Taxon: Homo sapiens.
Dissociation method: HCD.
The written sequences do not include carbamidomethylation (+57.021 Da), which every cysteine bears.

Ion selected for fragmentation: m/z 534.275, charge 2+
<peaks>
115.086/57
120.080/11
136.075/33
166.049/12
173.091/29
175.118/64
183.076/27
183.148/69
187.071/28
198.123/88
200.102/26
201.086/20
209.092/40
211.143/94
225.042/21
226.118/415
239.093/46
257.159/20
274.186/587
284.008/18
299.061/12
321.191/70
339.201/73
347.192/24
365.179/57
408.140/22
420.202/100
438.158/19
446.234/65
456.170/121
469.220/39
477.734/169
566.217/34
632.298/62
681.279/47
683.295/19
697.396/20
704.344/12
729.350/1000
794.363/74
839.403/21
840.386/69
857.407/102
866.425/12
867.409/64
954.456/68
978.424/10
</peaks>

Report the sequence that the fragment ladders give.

With m/z 534.275 and charge 2+, the precursor has a neutral mass of 1066.535 Da.

Start at 19.018 (water plus a proton) and follow the y series from the C-terminus:
y1 175.118: +156.100 = R
y2 274.186: +99.068 = V
y4 446.234: +172.048 = perhaps D + G (order unknown)
y? 632.298: +186.064 = perhaps W, or A + D, or E + G (order unknown)
y? 729.350: +97.052 = P
y? 857.407: +128.057 = Q
y? 954.456: +97.049 = P
Subtracting the last y ion from MH+: 113.09 = L/I

b series, N-terminal end first, starting from the mass of a proton (1.007):
b2 211.143: +210.136 = perhaps L/I + P (order unknown)
b3 339.201: +128.058 = Q
b? 794.363: +455.162 = a gap (residues unknown)
MH+ less water exceeds the last b ion by 255.17, corresponding to perhaps R + V (order unknown)

Sequence with mass gaps: LPQP<186.064><172.048>VR. L is written for L/I.

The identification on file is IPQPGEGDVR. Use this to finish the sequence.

GE accounts for the 186.064 gap (calc. 186.064).
GD accounts for the 172.048 gap (calc. 172.048).
Peptide mass: 1066.541 Da (calculated).

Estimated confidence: almost certain, 99%
Peak labels: y1 = 175.118, a2 = 183.148, int GE = 187.071, int PQ-CO = 198.123, b2 = 211.143, int PQ = 226.118, y2-NH3 = 257.159, y2 = 274.186, b3-H2O = 321.191, b3 = 339.201, y7^2 = 365.179, y8-H2O^2 = 420.202, y4 = 446.234, int PGEGD = 456.170, y9-NH3^2 = 469.220, y9^2 = 477.734, y6 = 632.298, y7 = 729.350, b8 = 794.363, y8-H2O = 839.403, y8-NH3 = 840.386, y8 = 857.407, y9 = 954.456